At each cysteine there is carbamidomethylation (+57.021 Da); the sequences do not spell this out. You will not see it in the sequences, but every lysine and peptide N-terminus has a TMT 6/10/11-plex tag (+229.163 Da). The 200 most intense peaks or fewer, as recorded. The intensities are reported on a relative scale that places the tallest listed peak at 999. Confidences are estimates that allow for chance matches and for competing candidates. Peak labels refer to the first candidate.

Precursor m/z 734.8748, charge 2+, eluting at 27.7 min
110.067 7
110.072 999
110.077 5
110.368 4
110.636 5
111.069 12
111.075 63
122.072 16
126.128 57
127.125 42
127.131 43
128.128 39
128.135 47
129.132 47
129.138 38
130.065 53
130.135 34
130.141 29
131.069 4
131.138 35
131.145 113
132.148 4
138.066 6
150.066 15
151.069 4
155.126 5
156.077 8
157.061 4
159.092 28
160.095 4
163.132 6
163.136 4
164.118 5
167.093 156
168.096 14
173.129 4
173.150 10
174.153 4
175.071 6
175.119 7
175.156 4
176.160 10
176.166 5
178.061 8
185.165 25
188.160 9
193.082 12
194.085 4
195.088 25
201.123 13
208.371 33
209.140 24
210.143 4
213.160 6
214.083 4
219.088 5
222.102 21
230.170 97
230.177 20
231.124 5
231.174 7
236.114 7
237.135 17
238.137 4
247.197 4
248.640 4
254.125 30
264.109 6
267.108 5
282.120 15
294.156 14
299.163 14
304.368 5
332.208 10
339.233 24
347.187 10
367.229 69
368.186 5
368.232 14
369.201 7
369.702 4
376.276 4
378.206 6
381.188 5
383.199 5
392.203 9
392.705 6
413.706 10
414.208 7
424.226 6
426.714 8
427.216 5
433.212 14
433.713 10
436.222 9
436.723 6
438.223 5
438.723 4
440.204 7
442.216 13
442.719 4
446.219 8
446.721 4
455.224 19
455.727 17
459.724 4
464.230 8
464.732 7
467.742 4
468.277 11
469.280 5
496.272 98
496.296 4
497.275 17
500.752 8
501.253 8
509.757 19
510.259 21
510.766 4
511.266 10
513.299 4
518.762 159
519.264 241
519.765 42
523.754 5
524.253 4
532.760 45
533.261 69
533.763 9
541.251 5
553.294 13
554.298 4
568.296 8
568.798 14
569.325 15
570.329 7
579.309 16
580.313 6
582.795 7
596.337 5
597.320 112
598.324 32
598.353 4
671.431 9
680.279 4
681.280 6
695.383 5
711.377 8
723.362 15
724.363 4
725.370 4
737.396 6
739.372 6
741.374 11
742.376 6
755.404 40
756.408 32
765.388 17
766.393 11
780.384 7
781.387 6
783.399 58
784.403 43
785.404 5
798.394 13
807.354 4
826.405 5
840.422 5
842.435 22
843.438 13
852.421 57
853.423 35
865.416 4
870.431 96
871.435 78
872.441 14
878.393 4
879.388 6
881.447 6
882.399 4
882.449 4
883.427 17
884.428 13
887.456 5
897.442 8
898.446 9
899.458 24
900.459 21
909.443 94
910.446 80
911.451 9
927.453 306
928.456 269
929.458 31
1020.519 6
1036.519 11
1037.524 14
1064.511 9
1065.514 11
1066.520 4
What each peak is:
  193.082 y2 +SS
  367.229 b1 +H
  496.272 b2 +E
  597.320 b3 +T
  783.399 b4 +W
  870.431 b5 +S
  927.453 b6 +G
  464.230 b6++
  1064.511 b7 +H
  532.760 b7++
  175.071 y2-H2O
  579.309 b3-H2O
  765.388 b4-H2O
  852.421 b5-H2O
  426.714 b5-H2O++
  909.443 b6-H2O
  455.224 b6-H2O++
  523.754 b7-H2O++
  339.233 a1
  468.277 a2
  569.325 a3
  755.404 a4
  842.435 a5
  899.458 a6
  1036.519 a7
  167.093 GH-CO internal
  173.129 IS-CO internal
  185.165 VI-CO internal
  195.088 GH internal
  201.123 IS internal
  209.140 HV-CO internal
  213.160 VI internal
  237.135 HV internal
  264.109 SGH-H2O internal
  282.120 SGH internal
  294.156 GHV internal
  381.188 SGHV internal
  110.072 immonium H
  159.092 immonium W
  230.170 intact tag
  126.128 tag reporter
  127.125 tag reporter
  127.131 tag reporter
  128.128 tag reporter
  128.135 tag reporter
  129.132 tag reporter
  129.138 tag reporter
  130.135 tag reporter
  130.141 tag reporter
  131.138 tag reporter
  131.145 tag reporter
  132.148 tag reporter isotope
  160.095 immonium W isotope
  168.096 GH-CO internal isotope
  194.085 y2 isotope
  210.143 HV-CO internal isotope
  231.174 intact tag isotope
  238.137 HV internal isotope
  368.232 b1 isotope
  427.216 b5-H2O++ isotope
  455.727 b6-H2O++ isotope
  464.732 b6++ isotope
  469.280 a2 isotope
  497.275 b2 isotope
  524.253 b7-H2O++ isotope
  570.329 a3 isotope
  580.313 b3-H2O isotope
  598.324 b3 isotope
  756.408 a4 isotope
  766.393 b4-H2O isotope
  784.403 b4 isotope
  785.404 b4 2nd isotope
  843.438 a5 isotope
  853.423 b5-H2O isotope
  871.435 b5 isotope
  872.441 b5 2nd isotope
  900.459 a6 isotope
  910.446 b6-H2O isotope
  911.451 b6-H2O 2nd isotope
  928.456 b6 isotope
  929.458 b6 2nd isotope
  1037.524 a7 isotope
  1065.514 b7 isotope
  1066.520 b7 2nd isotope
Best candidate: HETWSGHVISS
Estimated confidence: 0.99
PTMs: only the fixed ones; Formula: C62[13C]4H98N17[15N]O20; Error: +2.8 ppm; Share of listed intensity explained: 73%; Cleavages seen: 8 of 10; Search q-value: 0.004; Source protein: Calcium-regulated heat-stable protein 1 (CARHSP1, Q9Y2V2); Residues: 137-147; Precursor neutral mass: 1467.735 Da

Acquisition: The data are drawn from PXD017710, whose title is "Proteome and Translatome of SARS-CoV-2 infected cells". Sample source (organism): Homo sapiens. The sample: run type: fraction series; material: cells; fraction: 7. The digest was prepared with trypsin. Fragment spectra were generated by HCD and measured on Q Exactive HF.